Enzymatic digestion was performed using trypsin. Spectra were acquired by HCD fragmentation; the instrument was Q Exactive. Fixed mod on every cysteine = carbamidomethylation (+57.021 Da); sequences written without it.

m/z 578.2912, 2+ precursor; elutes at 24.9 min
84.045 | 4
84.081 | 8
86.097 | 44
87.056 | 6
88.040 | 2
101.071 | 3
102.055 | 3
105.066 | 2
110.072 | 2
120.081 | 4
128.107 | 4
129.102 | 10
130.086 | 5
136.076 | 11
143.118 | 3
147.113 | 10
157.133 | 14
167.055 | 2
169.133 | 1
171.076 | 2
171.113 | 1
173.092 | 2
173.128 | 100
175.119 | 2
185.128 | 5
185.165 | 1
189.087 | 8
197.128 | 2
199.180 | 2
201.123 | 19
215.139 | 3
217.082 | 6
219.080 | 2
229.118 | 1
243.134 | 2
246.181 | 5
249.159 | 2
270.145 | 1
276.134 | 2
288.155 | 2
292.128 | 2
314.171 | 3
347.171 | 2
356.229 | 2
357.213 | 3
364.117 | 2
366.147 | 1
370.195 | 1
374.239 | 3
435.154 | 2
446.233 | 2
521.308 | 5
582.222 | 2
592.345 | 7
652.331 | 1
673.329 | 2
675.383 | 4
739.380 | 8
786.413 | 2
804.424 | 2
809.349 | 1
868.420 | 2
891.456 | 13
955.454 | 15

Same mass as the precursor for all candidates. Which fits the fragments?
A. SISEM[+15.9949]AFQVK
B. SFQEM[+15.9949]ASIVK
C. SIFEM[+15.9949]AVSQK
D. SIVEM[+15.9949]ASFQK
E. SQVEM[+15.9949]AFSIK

Answer: A

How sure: 99%
Peak annotations: y1 at 147.113; y2 at 246.181; y3 at 374.239; y4 at 521.308; y5 at 592.345; y6 at 739.380; y6^2+ at 370.195; y7 at 868.420; y8 at 955.454; b2 at 201.123; b3 at 288.155; y1-H2O at 129.102; y1-NH3 at 130.086; y3-H2O at 356.229; y3-NH3 at 357.213; y6-CH4SO at 675.383; y7-CH4SO at 804.424; y8-CH4SO at 891.456; b3-H2O at 270.145; a2 at 173.128; internal-SE-CO at 189.087; internal-SE at 217.082; internal-M[+15.9949]A at 219.080; internal-FQ at 276.134; internal-AFQ at 347.171; internal-SEM[+15.9949] at 364.117; internal-M[+15.9949]AF at 366.147; internal-SEM[+15.9949]A at 435.154; imm(E-H2O) at 84.045; imm(K-NH3) at 84.081; imm(L/I) at 86.097; imm(Q) at 101.071; imm(E) at 102.055; imm(F) at 120.081